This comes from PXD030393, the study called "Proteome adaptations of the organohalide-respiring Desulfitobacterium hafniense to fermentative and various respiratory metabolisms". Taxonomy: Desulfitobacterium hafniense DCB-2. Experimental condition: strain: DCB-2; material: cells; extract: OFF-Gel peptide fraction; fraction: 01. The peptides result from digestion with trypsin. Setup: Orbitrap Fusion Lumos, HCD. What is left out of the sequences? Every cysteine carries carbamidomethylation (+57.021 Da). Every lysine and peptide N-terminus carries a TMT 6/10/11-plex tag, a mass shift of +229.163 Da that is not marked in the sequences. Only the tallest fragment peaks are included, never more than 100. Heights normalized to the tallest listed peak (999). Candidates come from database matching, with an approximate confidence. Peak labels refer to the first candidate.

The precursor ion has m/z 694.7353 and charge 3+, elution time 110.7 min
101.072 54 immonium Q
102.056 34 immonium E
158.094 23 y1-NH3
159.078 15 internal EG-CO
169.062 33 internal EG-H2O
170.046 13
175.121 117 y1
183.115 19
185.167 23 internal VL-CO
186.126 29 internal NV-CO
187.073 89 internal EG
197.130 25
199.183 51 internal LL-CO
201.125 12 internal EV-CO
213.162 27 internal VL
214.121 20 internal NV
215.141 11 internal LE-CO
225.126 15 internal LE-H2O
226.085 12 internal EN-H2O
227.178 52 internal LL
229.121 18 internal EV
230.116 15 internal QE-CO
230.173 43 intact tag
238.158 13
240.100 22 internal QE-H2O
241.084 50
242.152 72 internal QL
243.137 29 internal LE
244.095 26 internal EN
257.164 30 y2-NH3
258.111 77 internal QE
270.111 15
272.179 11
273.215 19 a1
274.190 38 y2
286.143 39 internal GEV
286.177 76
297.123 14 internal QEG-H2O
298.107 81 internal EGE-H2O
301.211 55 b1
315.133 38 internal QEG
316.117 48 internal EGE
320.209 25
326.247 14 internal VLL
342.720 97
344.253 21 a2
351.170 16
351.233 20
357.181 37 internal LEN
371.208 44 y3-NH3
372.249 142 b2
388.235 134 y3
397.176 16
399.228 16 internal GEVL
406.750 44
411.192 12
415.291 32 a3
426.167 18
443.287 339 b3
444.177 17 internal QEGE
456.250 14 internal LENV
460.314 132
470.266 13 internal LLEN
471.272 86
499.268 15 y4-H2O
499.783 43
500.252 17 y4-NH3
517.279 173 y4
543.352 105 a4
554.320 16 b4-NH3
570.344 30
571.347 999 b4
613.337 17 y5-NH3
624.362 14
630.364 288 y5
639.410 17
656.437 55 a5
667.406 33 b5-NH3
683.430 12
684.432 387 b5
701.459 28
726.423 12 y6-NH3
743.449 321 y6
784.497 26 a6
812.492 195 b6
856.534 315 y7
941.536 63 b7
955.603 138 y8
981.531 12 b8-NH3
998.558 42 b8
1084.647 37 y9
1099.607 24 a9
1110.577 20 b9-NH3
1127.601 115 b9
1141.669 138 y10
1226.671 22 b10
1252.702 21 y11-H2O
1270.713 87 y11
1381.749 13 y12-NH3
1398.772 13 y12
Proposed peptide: AAAQLQEGEVLLLENVR (confidence 99%)
Backbone bonds with an ion: 16 of 16
Protein match: Phosphoglycerate kinase (pgk, B8FXW2)
Residues: 104-120
Protein's organism: Desulfitobacterium hafniense
Neutral mass: 2081.184 Da
Order not fixed by the main ion series: none